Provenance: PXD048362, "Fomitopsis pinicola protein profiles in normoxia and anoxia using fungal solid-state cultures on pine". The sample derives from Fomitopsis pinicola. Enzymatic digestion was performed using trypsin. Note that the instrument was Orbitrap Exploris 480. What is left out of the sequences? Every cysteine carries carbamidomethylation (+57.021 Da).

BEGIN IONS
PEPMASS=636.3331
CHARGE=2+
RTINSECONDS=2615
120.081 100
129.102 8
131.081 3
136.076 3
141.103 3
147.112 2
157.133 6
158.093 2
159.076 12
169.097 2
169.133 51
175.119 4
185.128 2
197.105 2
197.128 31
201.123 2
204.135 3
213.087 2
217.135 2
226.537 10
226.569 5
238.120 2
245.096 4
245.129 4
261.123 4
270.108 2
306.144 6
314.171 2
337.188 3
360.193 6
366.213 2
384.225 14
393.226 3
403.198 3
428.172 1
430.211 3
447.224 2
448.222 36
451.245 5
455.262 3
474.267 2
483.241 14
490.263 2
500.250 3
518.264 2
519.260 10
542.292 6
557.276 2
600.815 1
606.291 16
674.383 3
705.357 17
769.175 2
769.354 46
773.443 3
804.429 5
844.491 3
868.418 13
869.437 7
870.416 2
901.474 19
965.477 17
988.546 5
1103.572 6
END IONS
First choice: APDGSAVTVDALR
How sure: strong, 90%
Modifications: none
Elemental formula: C53H90N16O20
Calculated mass: 1270.6517 Da
Precursor error: -0.1 ppm
Matched intensity: 6%
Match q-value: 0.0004
Measured neutral mass: 1270.652 Da
Interpreted peaks:
141.103,a2
158.093,y1-NH3
169.097,b2
175.119,y1
474.267,y4
600.815,y12^2+
674.383,y6
773.443,y7
844.491,y8
988.546,y10
1103.572,y11
Further peaks fit a co-eluting peptide: TGFPVYSAPM(ox)GK, 2+, precursor 635.81. Ions: y1 147.112, b2 159.076, y2 204.135, b3 306.144, b4 403.198, y4 448.222, y5 519.260, y6 606.291, y7 769.354, y8 868.418, y9 965.477